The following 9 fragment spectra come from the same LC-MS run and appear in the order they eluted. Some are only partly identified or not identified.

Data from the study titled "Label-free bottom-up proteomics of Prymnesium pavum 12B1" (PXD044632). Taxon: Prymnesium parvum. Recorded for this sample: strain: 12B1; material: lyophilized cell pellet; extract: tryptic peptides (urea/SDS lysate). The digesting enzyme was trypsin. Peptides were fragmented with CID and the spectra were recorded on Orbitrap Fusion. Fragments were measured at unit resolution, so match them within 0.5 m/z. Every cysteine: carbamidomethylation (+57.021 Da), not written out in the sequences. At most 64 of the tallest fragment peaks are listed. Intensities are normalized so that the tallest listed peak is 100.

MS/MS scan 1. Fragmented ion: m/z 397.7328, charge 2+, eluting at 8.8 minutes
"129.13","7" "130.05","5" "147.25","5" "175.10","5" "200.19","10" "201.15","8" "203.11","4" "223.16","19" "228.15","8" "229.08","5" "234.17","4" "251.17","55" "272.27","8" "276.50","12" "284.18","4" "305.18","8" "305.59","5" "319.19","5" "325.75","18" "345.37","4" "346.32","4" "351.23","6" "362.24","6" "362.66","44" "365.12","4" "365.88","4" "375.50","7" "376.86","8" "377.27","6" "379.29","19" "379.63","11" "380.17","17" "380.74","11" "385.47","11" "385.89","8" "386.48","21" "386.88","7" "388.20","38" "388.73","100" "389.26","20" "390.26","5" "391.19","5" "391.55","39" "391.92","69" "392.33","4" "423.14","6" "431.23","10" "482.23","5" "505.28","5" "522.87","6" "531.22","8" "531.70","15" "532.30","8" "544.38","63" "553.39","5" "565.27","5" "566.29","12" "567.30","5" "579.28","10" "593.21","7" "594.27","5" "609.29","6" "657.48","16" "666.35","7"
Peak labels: {"175.10": "y1", "272.27": "y2", "666.35": "y6", "228.15": "b2", "391.19": "y3-H2O", "505.28": "b5-H2O", "200.19": "a2", "388.73": "parent-H2O 2+"}
Match: KVSAHPR
Match confidence: low, 60%
Other candidates: AGHLALGR - very low, 5%
Observed mass: 793.451 Da

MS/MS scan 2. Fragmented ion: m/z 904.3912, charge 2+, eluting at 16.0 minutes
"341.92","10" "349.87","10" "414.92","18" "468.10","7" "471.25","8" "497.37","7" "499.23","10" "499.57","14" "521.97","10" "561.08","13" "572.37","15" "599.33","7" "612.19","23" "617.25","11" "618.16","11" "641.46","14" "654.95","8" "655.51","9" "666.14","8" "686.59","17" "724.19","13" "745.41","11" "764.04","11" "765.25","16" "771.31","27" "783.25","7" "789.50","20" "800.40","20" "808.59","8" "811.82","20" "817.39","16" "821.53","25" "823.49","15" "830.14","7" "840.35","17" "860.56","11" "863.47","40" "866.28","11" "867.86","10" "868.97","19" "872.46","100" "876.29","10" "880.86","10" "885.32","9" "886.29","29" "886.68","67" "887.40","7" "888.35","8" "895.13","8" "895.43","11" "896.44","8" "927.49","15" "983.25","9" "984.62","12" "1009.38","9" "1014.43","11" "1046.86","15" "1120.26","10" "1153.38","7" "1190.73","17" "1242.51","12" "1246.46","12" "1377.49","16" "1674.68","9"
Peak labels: {"499.23": "y5", "655.51": "y6", "927.49": "y9", "1014.43": "y10", "800.40": "y14 2+", "471.25": "b4", "1009.38": "b8", "1153.38": "b10", "863.47": "b7-H2O", "895.43": "parent-H2O 2+"}
Match: HAM[Oxidation]DYCSQGSRPPGTK
Match confidence: fairly high, 90%
Other candidates: -
Molecular formula: C73H114N24O26S2; Precursor mass error: -5.5 ppm; Backbone bonds with an ion: 7 of 15; Observed mass: 1806.768 Da

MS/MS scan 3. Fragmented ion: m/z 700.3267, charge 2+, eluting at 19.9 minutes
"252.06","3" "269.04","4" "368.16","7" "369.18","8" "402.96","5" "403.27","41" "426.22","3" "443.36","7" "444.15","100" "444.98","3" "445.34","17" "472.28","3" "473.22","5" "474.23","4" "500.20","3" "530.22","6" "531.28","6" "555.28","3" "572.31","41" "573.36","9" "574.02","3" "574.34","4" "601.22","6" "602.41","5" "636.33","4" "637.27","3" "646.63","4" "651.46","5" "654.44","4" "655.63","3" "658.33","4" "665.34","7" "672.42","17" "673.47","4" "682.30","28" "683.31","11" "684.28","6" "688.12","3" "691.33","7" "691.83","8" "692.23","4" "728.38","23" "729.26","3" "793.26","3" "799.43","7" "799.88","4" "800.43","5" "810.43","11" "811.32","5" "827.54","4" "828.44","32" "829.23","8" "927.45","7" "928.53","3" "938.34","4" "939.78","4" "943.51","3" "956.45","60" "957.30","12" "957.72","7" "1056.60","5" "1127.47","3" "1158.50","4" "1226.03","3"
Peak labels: {"444.15": "y4", "572.31": "y5", "728.38": "y7", "799.43": "y8", "927.45": "y9", "1056.60": "y10", "1127.47": "y11", "473.22": "b5", "601.22": "b6", "828.44": "b9", "956.45": "b10", "426.22": "y4-H2O", "810.43": "b9-H2O", "691.33": "parent-H2O 2+", "444.98": "y4 isotope", "573.36": "y5 isotope", "957.30": "b10 isotope"}
Match: GSQAEQAGVQPGDR
Match confidence: high, 99%
Other candidates: -
Molecular formula: C55H90N20O23; Precursor mass error: -7.1 ppm; Backbone bonds with an ion: 7 of 13; Observed mass: 1398.639 Da

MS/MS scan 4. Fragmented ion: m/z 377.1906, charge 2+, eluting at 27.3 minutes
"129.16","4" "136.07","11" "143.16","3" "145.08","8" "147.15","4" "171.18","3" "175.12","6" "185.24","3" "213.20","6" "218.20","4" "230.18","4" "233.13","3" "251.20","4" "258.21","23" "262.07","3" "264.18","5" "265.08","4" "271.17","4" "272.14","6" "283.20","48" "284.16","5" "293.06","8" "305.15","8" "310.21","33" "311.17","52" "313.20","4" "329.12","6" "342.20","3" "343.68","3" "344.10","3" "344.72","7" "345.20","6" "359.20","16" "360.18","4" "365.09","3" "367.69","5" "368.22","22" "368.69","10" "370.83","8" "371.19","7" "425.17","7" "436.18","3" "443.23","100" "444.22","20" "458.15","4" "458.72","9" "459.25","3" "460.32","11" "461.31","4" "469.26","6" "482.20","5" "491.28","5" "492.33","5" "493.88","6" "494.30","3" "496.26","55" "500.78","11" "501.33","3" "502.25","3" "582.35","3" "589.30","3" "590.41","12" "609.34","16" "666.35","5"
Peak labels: {"147.15": "y1", "310.21": "y2", "425.17": "y3", "496.26": "y4", "609.34": "y5", "666.35": "y6", "145.08": "b2", "258.21": "b3", "329.12": "b4", "129.16": "y1-H2O", "311.17": "b4-H2O", "589.30": "b6-H2O", "230.18": "a3", "368.22": "parent-H2O 2+", "136.07": "Imm-Y"}
Match: SGIADYK
Match confidence: high, 99%
Other candidates: -
Molecular formula: C33H52N8O12; Precursor mass error: -5.1 ppm; Backbone bonds with an ion: 6 of 6; Observed mass: 752.367 Da

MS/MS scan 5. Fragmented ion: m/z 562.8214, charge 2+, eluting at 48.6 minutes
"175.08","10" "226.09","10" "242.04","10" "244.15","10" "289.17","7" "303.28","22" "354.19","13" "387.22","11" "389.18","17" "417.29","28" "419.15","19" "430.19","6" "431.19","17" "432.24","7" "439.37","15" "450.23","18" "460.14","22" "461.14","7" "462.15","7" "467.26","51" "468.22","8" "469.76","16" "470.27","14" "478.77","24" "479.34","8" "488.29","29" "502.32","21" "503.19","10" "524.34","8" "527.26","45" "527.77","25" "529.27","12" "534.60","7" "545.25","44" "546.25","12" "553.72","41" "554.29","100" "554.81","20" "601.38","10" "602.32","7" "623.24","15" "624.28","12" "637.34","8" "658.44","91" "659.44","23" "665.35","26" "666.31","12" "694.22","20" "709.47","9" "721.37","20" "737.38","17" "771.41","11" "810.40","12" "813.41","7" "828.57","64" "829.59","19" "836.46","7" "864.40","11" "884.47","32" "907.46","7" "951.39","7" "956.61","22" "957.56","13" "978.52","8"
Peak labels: {"289.17": "y3", "417.29": "y5", "488.29": "y6", "601.38": "y7", "658.44": "y8", "771.41": "y9", "828.57": "y10", "956.61": "y11", "527.26": "y12 2+", "354.19": "b4", "467.26": "b5", "524.34": "b6", "637.34": "b7", "836.46": "b10", "907.46": "b11", "978.52": "b12", "450.23": "b5-NH3", "439.37": "a5", "554.29": "parent-H2O 2+", "468.22": "b5 isotope", "659.44": "y8 isotope", "829.59": "y10 isotope", "957.56": "y11 isotope"}
Match: APQGLGLAGAAAK
Match confidence: high, 99%
Other candidates: -
Molecular formula: C49H85N15O15; Precursor mass error: -6.0 ppm; Backbone bonds with an ion: 11 of 12; Observed mass: 1123.628 Da

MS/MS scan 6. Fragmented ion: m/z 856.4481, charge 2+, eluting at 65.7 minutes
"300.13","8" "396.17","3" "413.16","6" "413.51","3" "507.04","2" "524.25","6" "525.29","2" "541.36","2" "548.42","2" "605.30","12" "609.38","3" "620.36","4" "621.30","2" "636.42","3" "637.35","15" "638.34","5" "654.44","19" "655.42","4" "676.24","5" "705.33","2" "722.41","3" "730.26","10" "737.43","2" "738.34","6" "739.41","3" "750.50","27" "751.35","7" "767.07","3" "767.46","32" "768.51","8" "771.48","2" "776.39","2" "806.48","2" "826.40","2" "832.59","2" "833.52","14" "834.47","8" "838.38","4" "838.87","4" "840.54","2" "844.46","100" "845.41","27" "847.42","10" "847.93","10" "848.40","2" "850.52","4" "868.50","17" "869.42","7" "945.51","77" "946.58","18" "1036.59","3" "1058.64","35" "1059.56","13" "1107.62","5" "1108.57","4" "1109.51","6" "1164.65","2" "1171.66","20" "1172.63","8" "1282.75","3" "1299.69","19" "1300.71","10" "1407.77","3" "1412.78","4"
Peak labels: {"548.42": "y6", "605.30": "y7", "676.24": "y8", "844.46": "y10", "945.51": "y11", "1058.64": "y12", "1171.66": "y13", "1299.69": "y14", "1412.78": "y15", "300.13": "b3", "413.16": "b4", "541.36": "b5", "654.44": "b6", "767.46": "b7", "868.50": "b8", "1036.59": "b10", "1107.62": "b11", "1164.65": "b12", "1407.77": "b15", "730.26": "y9-NH3", "826.40": "y10-H2O", "1282.75": "y14-NH3", "396.17": "b4-NH3", "524.25": "b5-NH3", "636.42": "b6-H2O", "637.35": "b6-NH3", "750.50": "b7-NH3", "850.52": "b8-H2O", "840.54": "a8", "847.42": "parent-H2O 2+", "525.29": "b5-NH3 isotope", "638.34": "b6-NH3 isotope", "655.42": "b6 isotope", "751.35": "b7-NH3 isotope", "768.51": "b7 isotope", "845.41": "y10 isotope", "869.42": "b8 isotope", "946.58": "y11 isotope", "1059.56": "y12 isotope", "1108.57": "b11 isotope", "1172.63": "y13 isotope", "1300.71": "y14 isotope"}
Match: GNQIQILTPAAGGGEGTK
Match confidence: high, 99%
Other candidates: -
Molecular formula: C72H122N22O26; Precursor mass error: -4.9 ppm; Backbone bonds with an ion: 10 of 17; Observed mass: 1710.882 Da

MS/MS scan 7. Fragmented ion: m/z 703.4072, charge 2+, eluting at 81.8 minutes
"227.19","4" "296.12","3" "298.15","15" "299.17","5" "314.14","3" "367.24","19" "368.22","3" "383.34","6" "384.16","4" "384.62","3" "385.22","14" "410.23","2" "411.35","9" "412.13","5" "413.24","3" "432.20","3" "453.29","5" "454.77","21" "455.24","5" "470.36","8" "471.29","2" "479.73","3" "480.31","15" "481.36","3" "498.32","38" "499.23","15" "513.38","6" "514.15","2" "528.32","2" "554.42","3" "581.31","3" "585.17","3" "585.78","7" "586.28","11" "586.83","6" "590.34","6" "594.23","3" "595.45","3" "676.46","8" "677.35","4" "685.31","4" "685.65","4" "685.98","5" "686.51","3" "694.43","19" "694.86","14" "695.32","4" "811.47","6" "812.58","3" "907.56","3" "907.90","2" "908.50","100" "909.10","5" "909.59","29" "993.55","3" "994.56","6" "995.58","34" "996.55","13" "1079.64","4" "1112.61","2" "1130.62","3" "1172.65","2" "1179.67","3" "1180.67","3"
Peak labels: {"586.28": "y5", "811.47": "y7", "908.50": "y8", "454.77": "y8 2+", "995.58": "y9", "1179.67": "y11", "590.34": "y11 2+", "227.19": "b2", "298.15": "b3", "411.35": "b4", "498.32": "b5", "907.56": "b9", "385.22": "y3-NH3", "480.31": "b5-H2O", "383.34": "a4", "470.36": "a5", "694.43": "parent-H2O 2+", "812.58": "y7 isotope", "996.55": "y9 isotope", "1180.67": "y11 isotope"}
Match: LLALSPPQSPINR
Match confidence: high, 99%
Other candidates: -
Molecular formula: C63H108N18O18; Precursor mass error: -6.4 ppm; Backbone bonds with an ion: 7 of 12; Observed mass: 1404.800 Da

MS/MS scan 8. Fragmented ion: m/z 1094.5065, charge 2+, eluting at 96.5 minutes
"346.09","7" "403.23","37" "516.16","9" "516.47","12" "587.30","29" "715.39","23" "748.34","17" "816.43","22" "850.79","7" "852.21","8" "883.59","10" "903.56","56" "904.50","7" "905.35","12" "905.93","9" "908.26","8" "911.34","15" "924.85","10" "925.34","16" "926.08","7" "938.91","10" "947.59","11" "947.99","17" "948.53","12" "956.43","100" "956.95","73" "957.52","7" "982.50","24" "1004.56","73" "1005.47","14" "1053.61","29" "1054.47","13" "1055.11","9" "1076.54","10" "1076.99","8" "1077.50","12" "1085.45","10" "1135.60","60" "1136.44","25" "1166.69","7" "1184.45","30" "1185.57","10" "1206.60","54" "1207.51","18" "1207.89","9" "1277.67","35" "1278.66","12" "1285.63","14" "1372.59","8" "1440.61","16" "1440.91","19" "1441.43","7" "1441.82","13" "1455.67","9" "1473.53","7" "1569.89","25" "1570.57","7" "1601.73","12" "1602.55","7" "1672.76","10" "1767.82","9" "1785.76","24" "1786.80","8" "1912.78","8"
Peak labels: {"403.23": "y4", "516.47": "y5", "587.30": "y6", "715.39": "y7", "816.43": "y8", "903.56": "y9", "1004.56": "y10", "1135.60": "y11", "1206.60": "y12", "1277.67": "y13", "1440.61": "y14", "1569.89": "y15", "850.79": "y16 2+", "908.26": "y17 2+", "956.43": "y18 2+", "748.34": "b6", "911.34": "b7", "982.50": "b8", "1053.61": "b9", "1184.45": "b10", "1285.63": "b11", "1372.59": "b12", "1473.53": "b13", "1601.73": "b14", "1672.76": "b15", "1785.76": "b16", "947.59": "y18-H2O 2+", "1166.69": "b10-H2O", "1455.67": "b13-H2O", "1767.82": "b16-H2O", "1085.45": "parent-H2O 2+", "904.50": "y9 isotope", "1005.47": "y10 isotope", "1054.47": "b9 isotope", "1136.44": "y11 isotope", "1185.57": "b10 isotope", "1207.51": "y12 isotope", "1278.66": "y13 isotope", "1602.55": "b14 isotope", "1786.80": "b16 isotope"}
Match: YLPNMEYAAMTSTQALGNGR
Match confidence: high, 99%
Other candidates: -
Molecular formula: C93H146N26O31S2; Precursor mass error: -4.8 ppm; Backbone bonds with an ion: 15 of 19; Observed mass: 2186.998 Da

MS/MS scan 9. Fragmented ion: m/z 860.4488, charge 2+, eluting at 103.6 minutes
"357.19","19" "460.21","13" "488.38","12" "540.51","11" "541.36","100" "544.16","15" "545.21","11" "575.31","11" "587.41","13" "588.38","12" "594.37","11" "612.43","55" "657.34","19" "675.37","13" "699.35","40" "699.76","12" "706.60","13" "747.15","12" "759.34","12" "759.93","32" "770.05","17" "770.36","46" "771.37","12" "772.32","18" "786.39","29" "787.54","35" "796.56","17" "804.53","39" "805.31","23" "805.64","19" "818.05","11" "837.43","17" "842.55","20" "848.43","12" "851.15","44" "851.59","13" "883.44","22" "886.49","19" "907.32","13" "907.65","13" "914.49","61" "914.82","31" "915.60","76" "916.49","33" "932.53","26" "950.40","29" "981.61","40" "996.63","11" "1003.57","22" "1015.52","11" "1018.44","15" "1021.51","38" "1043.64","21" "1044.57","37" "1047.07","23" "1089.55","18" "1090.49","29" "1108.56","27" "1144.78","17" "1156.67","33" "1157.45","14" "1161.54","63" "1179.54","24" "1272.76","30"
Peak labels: {"357.19": "y3", "541.36": "y5", "612.43": "y6", "699.35": "y7", "770.36": "y8", "883.44": "y9", "996.63": "y10", "1156.67": "y11", "837.43": "b7", "950.40": "b8", "1021.51": "b9", "1108.56": "b10", "1179.54": "b11", "594.37": "y6-H2O", "932.53": "b8-H2O", "1003.57": "b9-H2O", "1090.49": "b10-H2O", "1161.54": "b11-H2O", "851.15": "parent-H2O 2+", "771.37": "y8 isotope"}
Match: ASYELCLLASAPSPLK
Match confidence: high, 99%
Other candidates: -
Molecular formula: C77H126N18O24S; Precursor mass error: -4.8 ppm; Backbone bonds with an ion: 8 of 15; Observed mass: 1718.883 Da